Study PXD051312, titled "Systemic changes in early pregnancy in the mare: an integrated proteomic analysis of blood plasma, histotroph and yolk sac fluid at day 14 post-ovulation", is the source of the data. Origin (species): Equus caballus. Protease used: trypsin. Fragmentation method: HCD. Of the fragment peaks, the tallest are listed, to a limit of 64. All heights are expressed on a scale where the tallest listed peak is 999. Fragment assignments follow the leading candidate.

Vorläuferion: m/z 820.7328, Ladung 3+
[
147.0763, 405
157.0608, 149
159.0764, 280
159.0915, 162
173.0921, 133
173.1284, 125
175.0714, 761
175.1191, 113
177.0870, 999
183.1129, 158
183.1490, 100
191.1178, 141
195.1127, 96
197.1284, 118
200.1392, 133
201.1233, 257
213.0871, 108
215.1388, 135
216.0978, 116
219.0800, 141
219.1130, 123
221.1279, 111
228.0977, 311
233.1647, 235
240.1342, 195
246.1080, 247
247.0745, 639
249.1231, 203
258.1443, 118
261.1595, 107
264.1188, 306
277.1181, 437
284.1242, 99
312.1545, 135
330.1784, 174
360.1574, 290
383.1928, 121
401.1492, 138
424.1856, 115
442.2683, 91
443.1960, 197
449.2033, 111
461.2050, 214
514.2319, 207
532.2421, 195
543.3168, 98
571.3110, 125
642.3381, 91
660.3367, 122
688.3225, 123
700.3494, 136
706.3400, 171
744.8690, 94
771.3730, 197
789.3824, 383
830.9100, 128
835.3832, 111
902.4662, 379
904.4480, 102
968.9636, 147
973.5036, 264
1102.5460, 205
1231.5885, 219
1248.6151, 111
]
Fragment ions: {"177.0870": "y2", "175.0714": "SS internal", "247.0745": "b2", "277.1181": "FE internal", "147.0763": "SS-CO internal", "789.3824": "b7", "902.4662": "b8", "264.1188": "y3", "360.1574": "b3", "159.0764": "y2-H2O", "973.5036": "b9", "201.1233": "LS internal", "246.1080": "y3-H2O", "233.1647": "FL-CO internal", "1231.5885": "b11", "461.2050": "b4", "514.2319": "b5-H2O", "1102.5460": "b10", "249.1231": "FE-CO internal", "443.1960": "b4-H2O", "771.3730": "b7-H2O", "240.1342": "KE-H2O internal", "532.2421": "b5", "183.1129": "LS-H2O internal", "157.0608": "SS-H2O internal", "968.9636": "b17++", "219.0800": "a2", "191.1178": "AF-CO internal", "215.1388": "LT internal", "173.0921": "TA internal", "200.1392": "AK internal", "830.9100": "b15++", "173.1284": "LS-CO internal", "219.1130": "AF internal", "660.3367": "b6", "258.1443": "KE internal", "197.1284": "LT-H2O internal", "424.1856": "FEF internal", "449.2033": "ETAF internal", "261.1595": "FL internal", "904.4480": "b16++", "744.8690": "b13++", "442.2683": "AKEL internal"}
Peptide: MDLTAKELAEEKETAFEFLSSA
Confidence: 99%
Calculated mass: 2459.1778 Da
Precursor mass error: -0.5 ppm
Explained intensity: 79%
Measured neutral mass: 2459.177 Da
Residues whose order the peaks leave open: M1-D2, K12-E13, T14-A15, F18-L19, S21-A22